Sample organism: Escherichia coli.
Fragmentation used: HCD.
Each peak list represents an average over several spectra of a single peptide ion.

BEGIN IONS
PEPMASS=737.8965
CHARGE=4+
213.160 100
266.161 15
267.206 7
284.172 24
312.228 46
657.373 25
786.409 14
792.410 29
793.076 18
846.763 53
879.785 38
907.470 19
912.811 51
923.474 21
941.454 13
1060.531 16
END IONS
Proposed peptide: LVVVYGARPQIDANLAAHHHEPLYHK
Probability correct: 90%
Modified residues: none | Elemental formula: C135H206N40O35 | Calculated monoisotopic mass: 2947.5569 Da | Share of listed intensity explained: 88% | Bond coverage: 9 of 25 | From protein: Amino-acid acetyltransferase (argA, P0A6C5) | Species: Escherichia coli
Matched peaks: 213.160 = b2 | 846.763 = y22(3+) | 912.811 = y24(3+) | 312.228 = b3 | 879.785 = y23(3+) | 792.410 = y21(3+) | 657.373 = y5 | 284.172 = y2 | 923.474 = y7 | 1060.531 = y8 | 266.161 = y2-H2O | 786.409 = y6